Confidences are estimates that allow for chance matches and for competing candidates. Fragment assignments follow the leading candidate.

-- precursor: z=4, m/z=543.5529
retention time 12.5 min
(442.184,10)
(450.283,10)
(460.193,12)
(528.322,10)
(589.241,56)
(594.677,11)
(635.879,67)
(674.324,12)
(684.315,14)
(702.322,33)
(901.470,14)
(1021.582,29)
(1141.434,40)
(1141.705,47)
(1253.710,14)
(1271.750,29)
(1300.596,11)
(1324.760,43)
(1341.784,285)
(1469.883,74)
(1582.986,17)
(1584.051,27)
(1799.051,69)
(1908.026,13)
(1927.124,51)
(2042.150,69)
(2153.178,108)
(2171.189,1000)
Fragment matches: 1141.705 is y9, 635.879 is y10++ +E, 1341.784 is y11 +A, 1469.883 is y12 +K, 1582.986 is y13 +L, 528.322 is y13+++, 1799.051 is y15 +SE, 1927.124 is y16 +K, 2042.150 is y17 +D, 1021.582 is y17++, 460.193 is b4, 589.241 is b5 +E, 702.322 is b6 +L, 901.470 is b8 +KA, 1253.710 is y10-NH3, 1324.760 is y11-NH3, 442.184 is b4-H2O, 684.315 is b6-H2O, 674.324 is a6, 2171.189 is p
Rank 1: (ac)-SDKSELKAELERKKQRLA
Estimated probability: 99%
Alternatives: none
PTMs: acetylation on the N-terminus
Mass error: -11.3 ppm
Matched intensity: 89%
Backbone bonds with an ion: 9 of 17
From protein: Cytoplasmic dynein 1 intermediate chain 2 (Dync1i2, Q62871)
Protein positions: 2-19
Protein's organism: Rattus norvegicus
Measured neutral mass: 2170.182 Da
Residues whose order the peaks leave open: L10-A18

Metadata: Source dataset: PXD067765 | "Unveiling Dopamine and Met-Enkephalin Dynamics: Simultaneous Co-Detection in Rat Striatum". Biological source: Rattus norvegicus. Sample details: material: striatal slice releasate; extract: C18 microbead capture. The analysis was done without digesting the sample with a protease. MS instrument: timsTOF Pro 2.